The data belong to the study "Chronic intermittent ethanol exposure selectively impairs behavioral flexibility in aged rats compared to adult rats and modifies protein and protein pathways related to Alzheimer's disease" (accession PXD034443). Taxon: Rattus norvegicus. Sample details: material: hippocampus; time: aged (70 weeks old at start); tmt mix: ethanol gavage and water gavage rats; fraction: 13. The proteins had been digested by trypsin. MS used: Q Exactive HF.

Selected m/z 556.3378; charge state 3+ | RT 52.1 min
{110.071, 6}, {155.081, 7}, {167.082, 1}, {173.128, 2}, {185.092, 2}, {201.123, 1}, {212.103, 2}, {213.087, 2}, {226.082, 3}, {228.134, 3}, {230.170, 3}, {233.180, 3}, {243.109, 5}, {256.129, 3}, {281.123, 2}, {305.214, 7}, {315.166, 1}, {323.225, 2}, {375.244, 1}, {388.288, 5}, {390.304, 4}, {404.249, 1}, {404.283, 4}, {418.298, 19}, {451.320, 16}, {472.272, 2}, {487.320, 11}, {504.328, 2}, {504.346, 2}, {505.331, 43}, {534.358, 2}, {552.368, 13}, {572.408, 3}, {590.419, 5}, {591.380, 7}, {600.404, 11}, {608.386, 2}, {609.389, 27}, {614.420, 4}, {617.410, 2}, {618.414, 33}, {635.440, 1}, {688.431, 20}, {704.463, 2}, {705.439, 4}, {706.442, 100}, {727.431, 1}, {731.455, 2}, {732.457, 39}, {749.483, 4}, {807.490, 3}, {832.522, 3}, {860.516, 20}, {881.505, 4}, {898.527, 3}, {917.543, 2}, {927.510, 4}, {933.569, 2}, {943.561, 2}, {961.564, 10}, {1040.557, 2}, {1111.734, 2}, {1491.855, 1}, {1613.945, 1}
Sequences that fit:
#1 [+304.2071]-ISINQTPGTK[+304.2071], secure
Mods: a TMTpro tag on the N-terminus and a TMTpro tag on K10
Formula: C61[13C]14H129N15[15N]4O22
Theoretical neutral mass: 1665.9911 Da
Precursor mass error: +0.3 ppm
Cleavages seen: 9 of 9
Peaks accounted for:
m/z 706.442: y4
m/z 505.331: b2
m/z 732.457: b4
m/z 618.414: b3
m/z 609.389: y3
m/z 688.431: y4-H2O
m/z 860.516: b5
m/z 418.298: b1
m/z 451.320: y1
m/z 552.368: y2
m/z 600.404: b3-H2O
m/z 487.320: b2-H2O
m/z 961.564: b6
m/z 591.380: y3-H2O
m/z 305.214: whole tag
m/z 155.081: int(PG)
m/z 590.419: a3
m/z 243.109: int(NQ)
m/z 390.304: a1
m/z 228.134: int(IN)
m/z 807.490: y5
m/z 832.522: a5
m/z 256.129: int(TPG)
m/z 933.569: a6
m/z 704.463: a4
m/z 173.128: int(SI-CO)
m/z 917.543: y6-H2O
m/z 534.358: y2-H2O
m/z 943.561: b6-H2O
m/z 404.249: y5²⁺
m/z 201.123: int(SI)
m/z 315.166: int(SIN)